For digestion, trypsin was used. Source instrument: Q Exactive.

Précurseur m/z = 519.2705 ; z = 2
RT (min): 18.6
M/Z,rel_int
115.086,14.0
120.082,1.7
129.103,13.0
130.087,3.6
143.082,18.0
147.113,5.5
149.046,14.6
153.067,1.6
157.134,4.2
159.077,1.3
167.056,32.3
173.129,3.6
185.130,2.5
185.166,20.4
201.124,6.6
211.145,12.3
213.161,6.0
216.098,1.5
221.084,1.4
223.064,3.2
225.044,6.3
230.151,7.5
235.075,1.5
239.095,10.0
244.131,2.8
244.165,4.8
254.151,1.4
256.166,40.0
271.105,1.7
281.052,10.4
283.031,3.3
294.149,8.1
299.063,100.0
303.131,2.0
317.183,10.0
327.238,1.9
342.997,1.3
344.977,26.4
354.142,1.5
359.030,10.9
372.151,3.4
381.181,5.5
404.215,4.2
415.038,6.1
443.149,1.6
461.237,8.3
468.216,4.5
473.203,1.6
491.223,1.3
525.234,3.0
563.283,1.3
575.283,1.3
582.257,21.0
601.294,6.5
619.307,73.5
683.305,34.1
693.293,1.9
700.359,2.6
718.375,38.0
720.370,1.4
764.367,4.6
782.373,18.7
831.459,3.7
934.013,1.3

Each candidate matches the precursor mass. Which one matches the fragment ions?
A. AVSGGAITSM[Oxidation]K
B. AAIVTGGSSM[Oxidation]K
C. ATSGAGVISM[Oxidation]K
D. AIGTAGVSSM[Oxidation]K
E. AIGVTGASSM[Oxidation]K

Answer: B, AAIVTGGSSM[Oxidation]K. Matches (b and y ions) = 3 for A, 10 for B, 3 for C, 5 for D and 5 for E.

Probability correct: 99%
Fragment annotation: 115.086 (a2), 129.103 (y1-H2O), 130.087 (y1-NH3), 143.082 (b2), 147.113 (y1), 216.098 (int. TGG), 230.151 (y2-CH4SO), 256.166 (b3), 294.149 (y2), 303.131 (int. TGGS), 317.183 (y3-CH4SO), 381.181 (y3), 404.215 (y4-CH4SO), 461.237 (y5-CH4SO), 468.216 (y4), 525.234 (y5), 582.257 (y6), 619.307 (y7-CH4SO), 683.305 (y7), 718.375 (y8-CH4SO), 764.367 (y8-H2O), 782.373 (y8), 831.459 (y9-CH4SO)